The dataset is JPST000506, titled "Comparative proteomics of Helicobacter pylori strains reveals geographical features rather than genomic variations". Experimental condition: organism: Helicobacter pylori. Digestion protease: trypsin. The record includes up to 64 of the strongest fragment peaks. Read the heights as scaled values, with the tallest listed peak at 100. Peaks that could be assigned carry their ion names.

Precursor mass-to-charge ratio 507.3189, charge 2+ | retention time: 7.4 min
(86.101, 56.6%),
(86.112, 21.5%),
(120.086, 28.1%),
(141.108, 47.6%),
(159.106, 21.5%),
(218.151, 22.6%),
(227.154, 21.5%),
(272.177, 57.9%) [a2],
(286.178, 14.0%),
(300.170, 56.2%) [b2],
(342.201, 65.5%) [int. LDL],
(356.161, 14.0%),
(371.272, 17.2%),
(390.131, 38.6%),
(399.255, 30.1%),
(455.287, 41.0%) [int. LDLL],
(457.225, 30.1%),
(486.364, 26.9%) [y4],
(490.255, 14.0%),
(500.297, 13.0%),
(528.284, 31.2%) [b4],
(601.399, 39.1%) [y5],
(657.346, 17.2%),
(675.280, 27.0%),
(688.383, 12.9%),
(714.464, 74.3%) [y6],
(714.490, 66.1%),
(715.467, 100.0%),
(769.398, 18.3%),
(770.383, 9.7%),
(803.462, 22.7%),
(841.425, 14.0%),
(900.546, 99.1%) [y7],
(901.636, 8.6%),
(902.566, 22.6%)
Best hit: IWLDLLLK - 98%
Modifications: none
Molecular formula: C51H84N10O11
Mass error: -8.7 ppm
Intensity explained: 41%
Backbone bonds with an ion: 4 of 7
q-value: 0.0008